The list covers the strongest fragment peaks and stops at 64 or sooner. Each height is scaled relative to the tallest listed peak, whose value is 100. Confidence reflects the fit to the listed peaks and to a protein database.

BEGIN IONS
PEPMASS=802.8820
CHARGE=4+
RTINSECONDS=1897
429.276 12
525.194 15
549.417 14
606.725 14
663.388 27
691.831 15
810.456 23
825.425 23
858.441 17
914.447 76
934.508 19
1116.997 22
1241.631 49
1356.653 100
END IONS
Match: TYMEVKGTGTANQC(cam)PTIDGGSETFSFKPGK (prob. 60%)
Ion assignments: y13 at 1356.65; y17++ at 914.45; y12 at 1241.63; y6 at 663.39; y7 at 810.46; y16-H2O++ at 825.43; b4 at 525.19; y4 at 429.28

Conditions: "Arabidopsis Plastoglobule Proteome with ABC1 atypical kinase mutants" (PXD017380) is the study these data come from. The sample derives from Arabidopsis thaliana. The digesting enzyme was trypsin. The instrument was Q Exactive.